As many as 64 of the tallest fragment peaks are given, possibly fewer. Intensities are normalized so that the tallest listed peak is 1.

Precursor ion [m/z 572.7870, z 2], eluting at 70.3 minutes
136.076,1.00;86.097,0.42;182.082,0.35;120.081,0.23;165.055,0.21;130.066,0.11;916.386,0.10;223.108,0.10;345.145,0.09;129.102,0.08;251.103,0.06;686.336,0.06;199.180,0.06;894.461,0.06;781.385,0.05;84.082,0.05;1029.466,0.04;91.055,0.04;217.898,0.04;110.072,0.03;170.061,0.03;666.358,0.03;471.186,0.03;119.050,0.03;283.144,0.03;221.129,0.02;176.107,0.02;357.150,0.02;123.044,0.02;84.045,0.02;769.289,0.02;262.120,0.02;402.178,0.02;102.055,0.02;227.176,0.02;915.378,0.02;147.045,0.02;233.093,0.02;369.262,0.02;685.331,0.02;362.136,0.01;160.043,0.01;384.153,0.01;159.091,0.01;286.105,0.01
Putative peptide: SYLDQISRY
Confidence: fairly confident
Modified residues: none | Formula: C51H77N13O17 | Mass error: +3.0 ppm | Intensity explained: 57% | Cleavages seen: 4 of 8 | Protein: Proteasome activator complex subunit 3 (PSME3, P61289) | Organism: Homo sapiens | Measured neutral mass: 1143.559 Da
Marked peaks:
mz,ion
136.076,immonium Y
86.097,immonium L/I
182.082,y1+
223.108,a2+
251.103,b2+
894.461,y7+
781.385,y6+
666.358,y5+
84.045,immonium Q-NH3
233.093,b2-H2O+

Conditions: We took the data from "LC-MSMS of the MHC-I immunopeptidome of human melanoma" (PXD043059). The sample was taken from Homo sapiens. Recorded for this sample: extract: MHC class I immunoprecipitated peptides. Note that the peptides were measured with no protease digestion. MS/MS acquired on orbitrap.